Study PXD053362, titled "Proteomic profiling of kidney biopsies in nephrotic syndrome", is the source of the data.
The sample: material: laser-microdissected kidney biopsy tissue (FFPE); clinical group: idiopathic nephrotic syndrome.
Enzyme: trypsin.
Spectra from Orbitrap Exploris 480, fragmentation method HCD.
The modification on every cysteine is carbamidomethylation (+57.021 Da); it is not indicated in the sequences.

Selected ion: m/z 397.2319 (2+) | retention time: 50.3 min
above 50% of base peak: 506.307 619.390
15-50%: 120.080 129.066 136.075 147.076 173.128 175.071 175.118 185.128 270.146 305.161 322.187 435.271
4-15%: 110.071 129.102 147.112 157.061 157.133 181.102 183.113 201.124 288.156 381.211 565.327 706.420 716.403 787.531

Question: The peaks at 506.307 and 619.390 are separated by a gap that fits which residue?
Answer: The residue matching the gap of 113.083 is leucine or isoleucine (L/I), residue mass 113.084.

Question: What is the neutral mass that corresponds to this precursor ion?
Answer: By the relation M = (m/z − 1.00728) × 2, M is 792.449 Da.

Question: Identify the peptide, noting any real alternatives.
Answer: SSLALFR 0.99

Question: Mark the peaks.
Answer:
imm(F)	120.080
a2	147.076
b2-H2O	157.061
int(LA-CO)	157.133
int(SL-CO)	173.128
b2	175.071
y1	175.118
int(SL-H2O)	183.113
int(LA)	185.128
int(SL)	201.124
b3-H2O	270.146
b3	288.156
y2-NH3	305.161
y2	322.187
y3	435.271
y4	506.307
y5	619.390
y6	706.420

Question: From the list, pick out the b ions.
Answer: b2 and b3.

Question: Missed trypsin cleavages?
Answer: No missed cleavages.

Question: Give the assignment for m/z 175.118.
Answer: Peak at m/z 175.118, assigned y1: the last residue (R), charge 1+.